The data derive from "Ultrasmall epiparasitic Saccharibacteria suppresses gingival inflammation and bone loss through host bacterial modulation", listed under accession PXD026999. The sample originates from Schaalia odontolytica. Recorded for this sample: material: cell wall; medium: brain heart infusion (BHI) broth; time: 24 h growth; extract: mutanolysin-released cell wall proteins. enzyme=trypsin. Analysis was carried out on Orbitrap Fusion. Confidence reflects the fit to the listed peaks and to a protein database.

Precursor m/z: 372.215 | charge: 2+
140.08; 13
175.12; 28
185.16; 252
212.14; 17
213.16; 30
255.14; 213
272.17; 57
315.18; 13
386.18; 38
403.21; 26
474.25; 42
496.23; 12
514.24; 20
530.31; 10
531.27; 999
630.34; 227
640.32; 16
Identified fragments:
- y1, 175.12
- y2, 272.17
- y3, 403.21
- y4, 474.25
- y5, 531.27
- y6, 630.34
- b2, 213.16
- y2-NH3, 255.14
- y3-NH3, 386.18
- y5-NH3, 514.24
- a2, 185.16
Putative peptide: LVGAMPR
Reliability: 99%
Mods: none | Calculated mass: 742.4160 Da | Matched intensity: 96% | Bond coverage: 6 of 6 | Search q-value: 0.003 | Neutral mass: 742.415 Da